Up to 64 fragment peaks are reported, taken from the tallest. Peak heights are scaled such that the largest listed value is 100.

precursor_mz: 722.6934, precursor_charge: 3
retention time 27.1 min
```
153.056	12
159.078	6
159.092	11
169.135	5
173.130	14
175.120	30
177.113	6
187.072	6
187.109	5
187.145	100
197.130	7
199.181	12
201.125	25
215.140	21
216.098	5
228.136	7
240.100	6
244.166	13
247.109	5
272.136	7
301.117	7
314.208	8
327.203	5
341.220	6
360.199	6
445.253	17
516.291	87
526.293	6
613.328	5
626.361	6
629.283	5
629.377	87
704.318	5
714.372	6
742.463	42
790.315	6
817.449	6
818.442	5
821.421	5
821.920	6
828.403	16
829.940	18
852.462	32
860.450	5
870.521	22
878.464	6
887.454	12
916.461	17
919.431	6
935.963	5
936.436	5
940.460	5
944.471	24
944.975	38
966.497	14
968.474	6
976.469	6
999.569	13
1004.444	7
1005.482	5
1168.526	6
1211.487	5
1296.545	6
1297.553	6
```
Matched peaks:
m/z 175.120: y1 +R
m/z 445.253: y3 +K[+27.9949]N
m/z 516.291: y4 +A
m/z 629.377: y5 +I
m/z 742.463: y6 +L
m/z 870.521: y7 +Q
m/z 999.569: y8 +E
m/z 976.469: y15++
m/z 215.140: b2 +TL
m/z 1004.444: b8
m/z 1296.545: b10 +YE
m/z 272.136: y2-NH3
m/z 944.471: y15-CH4SO++
m/z 197.130: b2-H2O
m/z 187.145: a2
m/z 228.136: LN internal
m/z 341.220: IAK[+27.9949] internal
m/z 944.975: y15-CH4SO++ isotope
m/z 1297.553: b10 isotope
Possible sequences: {"TLNDM[+15.9949]RQEYEQLIAK[+27.9949]NR": "90%"}
PTMs: oxidation on M5 and formylation on K15 | Molecular formula: C90H148N28O32S | Theoretical neutral mass: 2165.0535 Da | Mass error: +2.2 ppm | Explained intensity: 58% | Backbone bonds with an ion: 9 of 16 | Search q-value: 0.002 | Source protein: Keratin, type I cytoskeletal 9 (KRT9, P35527) | Residues: 322-338 | Organism: Homo sapiens | Measured neutral mass: 2165.058 Da | Residues whose order the peaks leave open: T1-L2, N3-E8, K15-N16

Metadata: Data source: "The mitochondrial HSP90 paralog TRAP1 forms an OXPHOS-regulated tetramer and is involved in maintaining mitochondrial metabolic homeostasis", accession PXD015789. This one is from Homo sapiens. Experimental condition: strain: HEK293T; material: mitochondrial lysate pull-down; treatment: bait: TRAP1 wild type. The protease used was trypsin. Which instrument and fragmentation? Q Exactive and HCD.